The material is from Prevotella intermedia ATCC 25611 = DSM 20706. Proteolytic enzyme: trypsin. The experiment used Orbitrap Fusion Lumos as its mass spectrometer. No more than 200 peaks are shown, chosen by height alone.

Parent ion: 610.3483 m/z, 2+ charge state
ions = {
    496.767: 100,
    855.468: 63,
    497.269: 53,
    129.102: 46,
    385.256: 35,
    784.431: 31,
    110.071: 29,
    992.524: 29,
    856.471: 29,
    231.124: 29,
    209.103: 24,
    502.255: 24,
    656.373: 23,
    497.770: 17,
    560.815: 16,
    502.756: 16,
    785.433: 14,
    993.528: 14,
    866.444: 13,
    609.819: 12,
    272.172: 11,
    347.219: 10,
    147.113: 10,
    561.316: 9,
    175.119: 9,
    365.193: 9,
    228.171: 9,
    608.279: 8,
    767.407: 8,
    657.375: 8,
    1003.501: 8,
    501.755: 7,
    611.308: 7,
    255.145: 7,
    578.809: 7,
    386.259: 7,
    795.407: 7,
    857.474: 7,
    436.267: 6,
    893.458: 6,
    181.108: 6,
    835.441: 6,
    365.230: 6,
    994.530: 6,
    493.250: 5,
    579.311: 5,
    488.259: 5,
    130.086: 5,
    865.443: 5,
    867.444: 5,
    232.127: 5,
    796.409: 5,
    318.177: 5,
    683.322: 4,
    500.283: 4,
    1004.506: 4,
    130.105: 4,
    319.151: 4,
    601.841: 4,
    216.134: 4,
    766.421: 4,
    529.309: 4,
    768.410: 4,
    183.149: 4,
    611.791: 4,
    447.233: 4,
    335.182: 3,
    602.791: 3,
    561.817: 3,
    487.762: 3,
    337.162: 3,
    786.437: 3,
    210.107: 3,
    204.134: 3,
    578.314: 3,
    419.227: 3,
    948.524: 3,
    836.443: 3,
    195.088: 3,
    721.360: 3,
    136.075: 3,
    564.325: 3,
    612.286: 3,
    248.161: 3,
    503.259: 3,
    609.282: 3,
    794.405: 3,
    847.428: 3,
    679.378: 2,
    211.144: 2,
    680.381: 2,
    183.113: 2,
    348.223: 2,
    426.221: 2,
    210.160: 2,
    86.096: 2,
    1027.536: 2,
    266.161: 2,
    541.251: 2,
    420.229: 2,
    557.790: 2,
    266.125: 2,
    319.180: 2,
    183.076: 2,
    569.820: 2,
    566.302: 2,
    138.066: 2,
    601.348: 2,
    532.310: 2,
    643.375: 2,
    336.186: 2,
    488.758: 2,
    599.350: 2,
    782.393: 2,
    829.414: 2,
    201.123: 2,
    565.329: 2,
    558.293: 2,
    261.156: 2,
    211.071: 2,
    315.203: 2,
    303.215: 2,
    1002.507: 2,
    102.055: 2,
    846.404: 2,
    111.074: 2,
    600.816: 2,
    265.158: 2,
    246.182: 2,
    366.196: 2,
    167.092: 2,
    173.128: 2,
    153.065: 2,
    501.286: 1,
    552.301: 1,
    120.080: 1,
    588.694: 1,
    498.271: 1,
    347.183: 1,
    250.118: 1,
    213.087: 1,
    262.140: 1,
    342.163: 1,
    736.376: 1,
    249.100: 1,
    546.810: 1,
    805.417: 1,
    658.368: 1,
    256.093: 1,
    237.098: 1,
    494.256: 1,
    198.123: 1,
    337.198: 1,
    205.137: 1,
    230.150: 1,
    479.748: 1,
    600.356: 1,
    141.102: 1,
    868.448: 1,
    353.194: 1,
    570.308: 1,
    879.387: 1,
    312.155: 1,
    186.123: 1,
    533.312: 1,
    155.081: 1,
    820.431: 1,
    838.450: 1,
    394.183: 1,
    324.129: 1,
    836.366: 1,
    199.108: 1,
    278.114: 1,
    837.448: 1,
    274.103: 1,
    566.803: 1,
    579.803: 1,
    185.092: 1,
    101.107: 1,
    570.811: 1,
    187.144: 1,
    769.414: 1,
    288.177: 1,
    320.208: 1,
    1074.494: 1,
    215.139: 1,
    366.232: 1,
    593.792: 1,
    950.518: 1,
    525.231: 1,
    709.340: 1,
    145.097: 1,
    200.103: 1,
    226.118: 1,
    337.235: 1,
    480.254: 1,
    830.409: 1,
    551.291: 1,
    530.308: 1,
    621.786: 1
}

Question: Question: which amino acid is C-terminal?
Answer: Residue: arginine (R).

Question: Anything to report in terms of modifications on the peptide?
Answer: No, none.

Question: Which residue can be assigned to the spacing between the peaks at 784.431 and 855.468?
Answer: The residue matching the gap of 71.037 is alanine (A), residue mass 71.037.

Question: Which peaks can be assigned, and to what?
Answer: 175.119 y1+, 272.172 y2+, 385.256 y3+, 500.283 y4+, 599.350 y5+, 656.373 y6+, 784.431 y7+, 855.468 y8+, 992.524 y9+, 496.767 y9++, 560.815 y10++, 228.171 b2+, 365.230 b3+, 436.267 b4+, 564.325 b5+, 835.441 b8+, 948.524 b9+, 255.145 y2-NH3+, 766.421 y7-H2O+, 767.407 y7-NH3+, 487.762 y9-H2O++, 488.259 y9-NH3++, 552.301 y10-NH3++, 210.160 b2-H2O+, 211.144 b2-NH3+, 347.219 b3-H2O+, 337.235 a3+, 601.348 precursor-H2O++, 601.841 precursor-NH3++, 181.108 internal HA-CO, 200.103 internal AQ, 209.103 internal HA, 266.161 internal KH, 337.162 internal HAQ, 337.198 internal KHA, 394.183 internal HAQG, 86.096 L/I immonium, 101.107 K immonium, 110.071 H immonium, 111.074 H immonium 13C, 210.107 internal HA 13C, 348.223 b3-H2O+ 13C, 366.232 b3+ 13C, 386.259 y3+ 13C, 488.758 y9-NH3++ 13C, 497.269 y9++ 13C, 497.770 y9++ 13C2, 498.271 y9++ 13C3, 501.286 y4+ 13C, 561.316 y10++ 13C, 561.817 y10++ 13C2, 565.329 b5+ 13C, 600.356 y5+ 13C, 657.375 y6+ 13C, 768.410 y7-NH3+ 13C, 769.414 y7-NH3+ 13C2, 785.433 y7+ 13C, 786.437 y7+ 13C2, 836.443 b8+ 13C, 837.448 b8+ 13C2, 838.450 b8+ 13C3, 856.471 y8+ 13C, 857.474 y8+ 13C2, 993.528 y9+ 13C, 994.530 y9+ 13C2

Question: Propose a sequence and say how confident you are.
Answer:
- VKHAQGVDIPR [99%]
Probable second peptide in the scan: SKHADFLTGGGK (2+, m/z 609.32): 147.113 y1+, 204.134 y2+, 216.134 b2+, 261.156 y3+, 318.177 y4+, 353.194 b3+, 419.227 y5+, 532.310 y6+, 679.378 y7+, 794.405 y8+, 865.443 y9+, 1002.507 y10+